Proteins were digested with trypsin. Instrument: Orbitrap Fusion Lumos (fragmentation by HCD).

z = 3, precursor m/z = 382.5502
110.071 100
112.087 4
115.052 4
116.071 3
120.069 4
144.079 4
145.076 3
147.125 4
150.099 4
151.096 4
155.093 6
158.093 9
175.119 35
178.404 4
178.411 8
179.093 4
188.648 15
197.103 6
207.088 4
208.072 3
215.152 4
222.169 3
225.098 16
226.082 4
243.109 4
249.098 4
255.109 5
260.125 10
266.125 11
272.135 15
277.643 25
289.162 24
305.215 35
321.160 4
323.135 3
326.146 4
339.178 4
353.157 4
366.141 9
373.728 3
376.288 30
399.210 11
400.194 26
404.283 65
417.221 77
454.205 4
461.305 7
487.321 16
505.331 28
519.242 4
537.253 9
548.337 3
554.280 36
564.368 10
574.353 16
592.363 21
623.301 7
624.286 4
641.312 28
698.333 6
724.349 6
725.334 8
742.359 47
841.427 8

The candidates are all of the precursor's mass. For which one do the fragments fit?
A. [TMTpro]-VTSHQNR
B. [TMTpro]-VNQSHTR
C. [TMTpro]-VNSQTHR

[TMTpro]-VTSHQNR, listed as A. Compare the matched b and y ions: 11 for A, 3 for B and 3 for C.

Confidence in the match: 99%
Assignments: 110.07: imm. H | 112.09: imm. R-NH3 | 158.09: y(1)-NH3 | 175.12: y(1) | 197.10: int SH-CO | 207.09: int SH-H2O | 225.10: int SH | 243.11: int QN | 266.13: int HQ | 272.14: y(2)-NH3 | 277.64: y(4)²⁺ | 289.16: y(2) | 305.22: intact tag | 321.16: y(5)²⁺ | 326.15: int TSH | 353.16: int SHQ | 376.29: a(1) | 399.21: y(3)-H2O | 400.19: y(3)-NH3 | 404.28: b(1) | 417.22: y(3) | 454.21: int TSHQ | 487.32: b(2)-H2O | 505.33: b(2) | 537.25: y(4)-NH3 | 554.28: y(4) | 564.37: a(3) | 574.35: b(3)-H2O | 592.36: b(3) | 623.30: y(5)-H2O | 624.29: y(5)-NH3 | 641.31: y(5) | 724.35: y(6)-H2O | 725.33: y(6)-NH3 | 742.36: y(6)